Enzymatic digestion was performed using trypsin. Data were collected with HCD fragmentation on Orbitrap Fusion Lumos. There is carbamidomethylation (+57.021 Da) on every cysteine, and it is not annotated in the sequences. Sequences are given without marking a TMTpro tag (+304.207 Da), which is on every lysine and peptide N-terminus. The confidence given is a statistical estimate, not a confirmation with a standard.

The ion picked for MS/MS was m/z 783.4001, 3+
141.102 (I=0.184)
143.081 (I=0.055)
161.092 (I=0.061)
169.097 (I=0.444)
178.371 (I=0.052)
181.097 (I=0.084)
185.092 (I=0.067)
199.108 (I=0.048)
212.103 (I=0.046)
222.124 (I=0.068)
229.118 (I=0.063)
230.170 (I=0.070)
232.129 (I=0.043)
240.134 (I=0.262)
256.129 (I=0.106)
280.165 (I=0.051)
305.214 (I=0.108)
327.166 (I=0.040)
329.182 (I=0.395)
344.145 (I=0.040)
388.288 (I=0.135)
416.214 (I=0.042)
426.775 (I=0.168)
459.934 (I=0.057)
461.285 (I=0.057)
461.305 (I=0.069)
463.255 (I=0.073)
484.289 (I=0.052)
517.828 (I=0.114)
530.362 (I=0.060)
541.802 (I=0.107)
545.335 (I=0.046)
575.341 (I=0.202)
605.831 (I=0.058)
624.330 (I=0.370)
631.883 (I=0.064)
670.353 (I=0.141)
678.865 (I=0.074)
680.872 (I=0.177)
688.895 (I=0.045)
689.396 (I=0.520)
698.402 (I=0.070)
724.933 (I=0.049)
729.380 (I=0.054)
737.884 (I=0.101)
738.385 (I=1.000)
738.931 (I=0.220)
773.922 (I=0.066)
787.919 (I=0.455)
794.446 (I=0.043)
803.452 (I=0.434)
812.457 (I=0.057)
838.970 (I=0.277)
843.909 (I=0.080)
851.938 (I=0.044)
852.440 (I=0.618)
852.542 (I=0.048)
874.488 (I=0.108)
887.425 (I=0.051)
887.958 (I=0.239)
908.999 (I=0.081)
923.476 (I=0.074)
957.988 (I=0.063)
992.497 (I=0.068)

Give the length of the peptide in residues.
A total of 17 residues.

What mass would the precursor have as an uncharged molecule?
By the relation M = (m/z − 1.00728) × 3, M is 2347.178 Da.

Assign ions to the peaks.
141.10  internal-PA-CO
143.08  y2-H2O
161.09  y2
169.10  internal-PA
185.09  internal-SP
229.12  internal-LD
232.13  y3
240.13  internal-PAA
256.13  internal-SPA
305.21  intact tag
327.17  internal-SPAA
329.18  y4
344.15  internal-DLD
416.21  y5
426.78  b2(2+)
461.29  b3-H3PO4(2+)
517.83  b4-H3PO4(2+)
575.34  b5-H3PO4(2+)
624.33  b5(2+)
631.88  b6-H3PO4(2+)
680.87  b6(2+)
689.40  b7-H3PO4(2+)
729.38  b7-H2O(2+)
738.39  b7(2+)
738.93  b8-H3PO4(2+)
787.92  b8(2+)
803.45  b9-H3PO4(2+)
838.97  b10-H3PO4(2+)
852.44  b9(2+)
852.54  b2
874.49  b11-H3PO4(2+)
887.96  b10(2+)
923.48  b11(2+)
957.99  b12-H2O(2+)

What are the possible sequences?
KDS[Phospho]LDLDVEAASSPAAA
Confidence: secure

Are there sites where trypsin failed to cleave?
Cleavage did not occur after K1; the total is 1.

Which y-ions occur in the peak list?
y2, y3, y4 and y5.

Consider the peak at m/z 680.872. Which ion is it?
m/z 680.872 corresponds to b6(2+), i.e. the first 6 residues (KDSLDL), charge 2+.